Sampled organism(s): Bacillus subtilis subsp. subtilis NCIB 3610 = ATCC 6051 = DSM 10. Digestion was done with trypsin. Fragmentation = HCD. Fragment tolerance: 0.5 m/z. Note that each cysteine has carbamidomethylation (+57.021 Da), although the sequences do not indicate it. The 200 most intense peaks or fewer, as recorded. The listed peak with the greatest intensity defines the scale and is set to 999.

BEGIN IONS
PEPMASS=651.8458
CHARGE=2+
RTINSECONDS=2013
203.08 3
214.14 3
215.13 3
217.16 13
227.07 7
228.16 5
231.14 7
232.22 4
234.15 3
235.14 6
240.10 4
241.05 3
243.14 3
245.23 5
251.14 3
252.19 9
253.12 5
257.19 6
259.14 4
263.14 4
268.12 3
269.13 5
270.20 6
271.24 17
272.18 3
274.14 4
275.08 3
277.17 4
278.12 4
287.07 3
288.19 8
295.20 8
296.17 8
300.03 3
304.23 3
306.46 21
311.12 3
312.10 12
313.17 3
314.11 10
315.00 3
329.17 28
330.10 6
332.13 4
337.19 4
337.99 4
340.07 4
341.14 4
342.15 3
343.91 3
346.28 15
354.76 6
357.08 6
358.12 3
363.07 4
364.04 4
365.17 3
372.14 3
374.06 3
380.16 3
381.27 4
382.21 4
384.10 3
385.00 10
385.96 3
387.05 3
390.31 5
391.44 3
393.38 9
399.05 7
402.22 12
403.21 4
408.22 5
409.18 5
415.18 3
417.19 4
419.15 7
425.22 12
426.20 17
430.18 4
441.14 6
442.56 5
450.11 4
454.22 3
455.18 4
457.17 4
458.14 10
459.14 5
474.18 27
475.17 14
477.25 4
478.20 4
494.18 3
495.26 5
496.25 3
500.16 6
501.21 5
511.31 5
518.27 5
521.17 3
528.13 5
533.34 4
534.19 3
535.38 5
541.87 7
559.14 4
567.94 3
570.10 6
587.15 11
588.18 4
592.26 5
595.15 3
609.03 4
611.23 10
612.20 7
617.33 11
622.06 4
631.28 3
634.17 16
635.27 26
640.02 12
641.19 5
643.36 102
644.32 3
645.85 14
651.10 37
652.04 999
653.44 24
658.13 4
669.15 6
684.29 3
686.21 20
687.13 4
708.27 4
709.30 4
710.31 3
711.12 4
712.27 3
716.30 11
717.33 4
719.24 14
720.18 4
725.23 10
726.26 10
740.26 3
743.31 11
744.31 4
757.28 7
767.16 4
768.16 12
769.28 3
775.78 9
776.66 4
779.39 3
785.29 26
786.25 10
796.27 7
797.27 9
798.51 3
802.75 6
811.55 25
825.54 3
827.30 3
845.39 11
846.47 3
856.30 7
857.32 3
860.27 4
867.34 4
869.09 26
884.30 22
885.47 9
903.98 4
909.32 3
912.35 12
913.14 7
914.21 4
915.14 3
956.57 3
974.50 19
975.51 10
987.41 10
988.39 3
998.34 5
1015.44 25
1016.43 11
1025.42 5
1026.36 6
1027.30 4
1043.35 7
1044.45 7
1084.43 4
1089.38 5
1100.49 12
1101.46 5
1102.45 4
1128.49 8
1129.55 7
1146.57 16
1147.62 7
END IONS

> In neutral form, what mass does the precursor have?
1301.677 Da, found by subtracting 1.00728 from the m/z and multiplying the difference by 2.

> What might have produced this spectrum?
RGDEEVVVMIR (99%)

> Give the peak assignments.
288.19 -> y(2), 419.15 -> y(3), 518.27 -> y(4), 617.33 -> y(5), 716.30 -> y(6), 845.39 -> y(7), 974.50 -> y(8), 1146.57 -> y(10), 214.14 -> b(2), 329.17 -> b(3), 458.14 -> b(4), 587.15 -> b(5), 686.21 -> b(6), 785.29 -> b(7), 884.30 -> b(8), 1015.44 -> b(9), 1128.49 -> b(10), 402.22 -> y(3)-NH3, 311.12 -> b(3)-H2O, 312.10 -> b(3)-NH3, 441.14 -> b(4)-NH3, 867.34 -> b(8)-NH3, 430.18 -> a(4), 987.41 -> a(9), 1100.49 -> a(10), 403.21 -> y(3)-NH3 M+1, 588.18 -> b(5) M+1, 687.13 -> b(6) M+1, 717.33 -> y(6) M+1, 786.25 -> b(7) M+1, 846.47 -> y(7) M+1, 885.47 -> b(8) M+1, 975.51 -> y(8) M+1, 1016.43 -> b(9) M+1, 1129.55 -> b(10) M+1, 1147.62 -> y(10) M+1

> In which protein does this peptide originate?
Heme-degrading monooxygenase HmoA (hmoA, O31534), residues 46 to 56.

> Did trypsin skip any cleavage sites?
The number of missed sites is 1: after R1.